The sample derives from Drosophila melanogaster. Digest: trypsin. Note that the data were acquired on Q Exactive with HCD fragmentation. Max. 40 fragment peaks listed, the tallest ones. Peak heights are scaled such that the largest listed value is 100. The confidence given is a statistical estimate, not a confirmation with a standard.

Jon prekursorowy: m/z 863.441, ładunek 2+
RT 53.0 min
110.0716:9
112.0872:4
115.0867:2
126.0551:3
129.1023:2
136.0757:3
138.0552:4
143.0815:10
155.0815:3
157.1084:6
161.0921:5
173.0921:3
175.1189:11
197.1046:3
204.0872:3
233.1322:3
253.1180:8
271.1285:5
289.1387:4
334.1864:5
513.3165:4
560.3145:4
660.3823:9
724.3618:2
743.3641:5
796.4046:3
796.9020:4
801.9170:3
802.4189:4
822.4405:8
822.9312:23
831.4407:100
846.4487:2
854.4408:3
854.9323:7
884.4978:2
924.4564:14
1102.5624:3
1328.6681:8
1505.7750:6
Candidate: RPLSAYM[Oxidation]LW[Dioxidation]LNSAR
Estimated probability: 35%
Also possible: nothing close
Observed mass: 1724.867 Da
Annotated peaks:
precursor-CH4SO++: 831.4407
y1: 175.1189
precursor-NH3++: 854.9323
y13-CH4SO: 1505.7750
y1-H2O: 157.1084
imm(R-NH3): 112.0872
y5: 560.3145
imm(Y): 136.0757
precursor-H2O++: 854.4408
b9-CH4SO: 1102.5624
b8-CH4SO: 884.4978